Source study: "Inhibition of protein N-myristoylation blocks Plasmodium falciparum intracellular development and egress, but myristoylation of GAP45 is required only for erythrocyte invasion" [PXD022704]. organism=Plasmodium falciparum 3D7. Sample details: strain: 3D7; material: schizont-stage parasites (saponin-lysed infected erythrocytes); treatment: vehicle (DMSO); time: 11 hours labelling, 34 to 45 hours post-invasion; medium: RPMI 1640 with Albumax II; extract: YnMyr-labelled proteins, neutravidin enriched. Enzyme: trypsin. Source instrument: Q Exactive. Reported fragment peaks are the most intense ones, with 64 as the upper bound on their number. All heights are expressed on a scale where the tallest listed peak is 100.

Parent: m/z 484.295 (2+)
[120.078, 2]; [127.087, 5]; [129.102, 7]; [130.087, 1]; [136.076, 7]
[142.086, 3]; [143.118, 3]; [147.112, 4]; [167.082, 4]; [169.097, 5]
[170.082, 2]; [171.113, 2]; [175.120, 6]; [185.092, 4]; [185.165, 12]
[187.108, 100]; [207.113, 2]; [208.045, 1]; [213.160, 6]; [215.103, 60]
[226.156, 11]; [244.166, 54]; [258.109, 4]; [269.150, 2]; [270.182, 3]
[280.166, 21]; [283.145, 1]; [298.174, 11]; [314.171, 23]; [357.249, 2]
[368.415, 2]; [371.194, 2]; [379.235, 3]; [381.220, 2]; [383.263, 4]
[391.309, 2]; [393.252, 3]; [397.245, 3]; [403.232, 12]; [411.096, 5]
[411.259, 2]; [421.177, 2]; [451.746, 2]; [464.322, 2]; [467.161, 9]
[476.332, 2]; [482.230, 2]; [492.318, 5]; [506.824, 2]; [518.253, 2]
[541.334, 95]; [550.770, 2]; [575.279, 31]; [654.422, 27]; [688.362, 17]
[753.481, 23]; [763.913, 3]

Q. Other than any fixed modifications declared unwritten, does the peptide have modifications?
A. None to report.

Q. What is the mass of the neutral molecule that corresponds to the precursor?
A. 966.575 Da, found by subtracting 1.00728 from the m/z and multiplying the difference by 2.

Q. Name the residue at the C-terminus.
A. That is lysine (K).

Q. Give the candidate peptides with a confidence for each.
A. DVVIPSIPK
Posterior probability: 99%

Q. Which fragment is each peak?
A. 129.102 y_1-H2O+, 130.087 y_1-NH3+, 147.112 y_1+, 167.082 internal PS-H2O, 185.092 internal PS, 185.165 internal VI-CO, 187.108 a_2+, 213.160 internal VI, 215.103 b_2+, 226.156 y_2-H2O+, 244.166 y_2+, 280.166 internal IPS-H2O, 298.174 internal IPS, 314.171 b_3+, 357.249 y_3+, 397.245 internal VIPS, 411.259 internal IPSI, 541.334 y_5+, 654.422 y_6+, 753.481 y_7+

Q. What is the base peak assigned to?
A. What appears at m/z 187.108 is a_2+, namely the first 2 residues (DV), charge 1+, minus CO.